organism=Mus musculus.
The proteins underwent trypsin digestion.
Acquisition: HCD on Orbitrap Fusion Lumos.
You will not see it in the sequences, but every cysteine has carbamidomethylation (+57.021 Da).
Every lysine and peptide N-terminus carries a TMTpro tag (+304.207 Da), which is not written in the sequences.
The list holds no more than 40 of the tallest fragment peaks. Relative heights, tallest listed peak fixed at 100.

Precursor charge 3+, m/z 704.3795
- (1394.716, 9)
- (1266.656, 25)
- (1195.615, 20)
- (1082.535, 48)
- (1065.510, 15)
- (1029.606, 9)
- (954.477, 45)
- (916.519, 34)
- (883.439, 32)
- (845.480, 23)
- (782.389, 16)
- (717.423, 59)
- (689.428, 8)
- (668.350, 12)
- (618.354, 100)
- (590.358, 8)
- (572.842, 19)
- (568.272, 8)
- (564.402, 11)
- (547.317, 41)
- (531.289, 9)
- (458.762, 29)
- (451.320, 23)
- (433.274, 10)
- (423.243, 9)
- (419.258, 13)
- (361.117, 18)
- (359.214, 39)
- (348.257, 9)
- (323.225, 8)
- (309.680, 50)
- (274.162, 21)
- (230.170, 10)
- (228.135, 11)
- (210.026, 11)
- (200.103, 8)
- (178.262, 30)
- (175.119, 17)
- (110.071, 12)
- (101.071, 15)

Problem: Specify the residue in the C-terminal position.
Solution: Arginine, R.

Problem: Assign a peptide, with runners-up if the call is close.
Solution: NQAVQALQATNHNLER
Match confidence: 99%

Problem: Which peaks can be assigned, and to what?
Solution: 618.35: b_3, 717.42: b_4, 1082.54: y_9, 954.48: y_8, 547.32: b_2, 916.52: b_6, 883.44: y_7, 1266.66: y_11, 845.48: b_5, 1195.62: y_10, 175.12: y_1, 782.39: y_6, 101.07: imm Q, 1065.51: y_9-NH3, 419.26: b_1, 110.07: imm H, 668.35: y_5, 228.14: internal VQ, 531.29: y_4, 1394.72: y_12, 1029.61: b_7, 200.10: internal QA, 689.43: a_4, 590.36: a_3